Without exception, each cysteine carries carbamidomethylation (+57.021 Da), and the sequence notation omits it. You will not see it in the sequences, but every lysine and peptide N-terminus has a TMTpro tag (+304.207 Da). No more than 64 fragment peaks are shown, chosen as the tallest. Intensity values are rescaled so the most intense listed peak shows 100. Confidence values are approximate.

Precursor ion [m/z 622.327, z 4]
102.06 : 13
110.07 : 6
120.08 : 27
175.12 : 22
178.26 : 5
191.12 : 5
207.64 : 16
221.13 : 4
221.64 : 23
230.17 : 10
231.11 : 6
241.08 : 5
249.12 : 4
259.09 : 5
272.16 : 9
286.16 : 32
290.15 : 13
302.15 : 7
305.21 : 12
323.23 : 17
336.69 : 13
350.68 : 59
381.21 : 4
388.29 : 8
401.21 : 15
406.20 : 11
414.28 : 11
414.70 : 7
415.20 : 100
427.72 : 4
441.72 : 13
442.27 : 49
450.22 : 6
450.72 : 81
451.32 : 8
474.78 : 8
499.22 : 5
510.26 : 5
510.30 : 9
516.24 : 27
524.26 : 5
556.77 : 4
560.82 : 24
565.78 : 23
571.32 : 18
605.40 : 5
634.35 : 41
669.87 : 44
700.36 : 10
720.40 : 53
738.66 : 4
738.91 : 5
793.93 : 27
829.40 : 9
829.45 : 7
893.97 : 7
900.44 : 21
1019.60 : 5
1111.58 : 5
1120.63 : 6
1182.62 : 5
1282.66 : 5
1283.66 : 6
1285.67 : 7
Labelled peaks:
- y1, 175.12
- y2, 290.15
- y4, 516.24
- y5(2+), 474.78
- y6(2+), 510.30
- y7, 1120.63
- y7(2+), 560.82
- y8(2+), 634.35
- y9(2+), 669.87
- y10(2+), 720.40
- y11(2+), 793.93
- y12(2+), 829.45
- y13(2+), 893.97
- b1, 442.27
- b1(2+), 221.64
- b2, 571.32
- b2(2+), 286.16
- b3, 700.36
- b3(2+), 350.68
- b4, 829.40
- b4(2+), 415.20
- b5, 900.44
- b5(2+), 450.72
- b6(2+), 524.26
- y4-NH3, 499.22
- b4-H2O(2+), 406.20
- b5-H2O(2+), 441.72
- b7-H2O(2+), 565.78
- a1, 414.28
- internal FT-CO, 221.13
- internal FT-H2O, 231.11
- internal EE-H2O, 241.08
- internal FT, 249.12
- internal EE, 259.09
- internal TAK, 605.40
- Imm-E, 102.06
- Imm-H, 110.07
- Imm-F, 120.08
- cleaved tag, 305.21
Rank 1: HEEEAFTAFTAKPEDR (prob. 0.99)
Modifications: only the fixed ones
Chemical formula: C98[13C]14H170N24[15N]4O35
Matched intensity: 82%
Protein's organism: Mus musculus
Precursor neutral mass: 2485.279 Da

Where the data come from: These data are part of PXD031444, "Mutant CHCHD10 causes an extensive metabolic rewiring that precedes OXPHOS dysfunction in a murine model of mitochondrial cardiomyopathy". In terms of species, the sample is from Mus musculus. Sample details: material: heart. Digestion of the proteins employed trypsin. The instrument in this experiment was Orbitrap Fusion Lumos; ions were fragmented by HCD.